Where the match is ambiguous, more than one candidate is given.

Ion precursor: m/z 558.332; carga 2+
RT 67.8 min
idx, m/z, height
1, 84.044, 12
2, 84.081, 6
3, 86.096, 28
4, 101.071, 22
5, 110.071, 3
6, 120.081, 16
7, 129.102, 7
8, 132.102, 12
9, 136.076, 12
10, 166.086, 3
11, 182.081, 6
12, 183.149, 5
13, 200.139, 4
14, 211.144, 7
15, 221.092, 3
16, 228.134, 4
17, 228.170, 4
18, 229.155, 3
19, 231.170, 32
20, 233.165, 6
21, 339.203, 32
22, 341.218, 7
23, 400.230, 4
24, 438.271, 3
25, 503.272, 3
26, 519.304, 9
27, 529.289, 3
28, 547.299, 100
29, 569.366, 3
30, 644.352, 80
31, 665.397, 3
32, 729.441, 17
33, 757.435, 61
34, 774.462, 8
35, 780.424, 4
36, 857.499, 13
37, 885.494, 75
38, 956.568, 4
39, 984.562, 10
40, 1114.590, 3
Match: RAATFPLQVL
Estimated confidence: almost certain, 99%
Chemical formula: C52H86N14O13 | Calculated monoisotopic mass: 1114.6499 Da | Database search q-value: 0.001 | Neutral mass: 1114.649 Da | Stretches of unproven order: R1-T4
Fragment assignments: 547.299: b5; 644.352: b6; 885.494: b8; 757.435: b7; 339.203: internal PLQ; 231.170: y2; 86.096: immonium L/I; 101.071: immonium Q; 729.441: a7; 120.081: immonium F; 857.499: a8; 84.044: immonium Q-NH3; 132.102: y1; 984.562: b9; 519.304: a5; 341.218: y3-H2O; 211.144: internal PL; 183.149: internal PL-CO; 228.134: internal QV; 200.139: internal QV-CO; 400.230: b4; 956.568: a9; 569.366: y5; 529.289: b5-H2O; 438.271: internal PLQV

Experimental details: The study's record names Homo sapiens and Human immunodeficiency virus 1. The sample: strain: CD4.221-C*12:02; material: B lymphoblastoid cells; treatment: HIV-1 NL4-3 PolV472A infection; genotype: virus Pol V472A mutant; time: 3 days post infection; extract: HLA class I peptides (W6/32 immunoprecipitation); fraction: even fraction pool. Prep note: protease digestion skipped. Measurements were performed with Q Exactive HF as the instrument.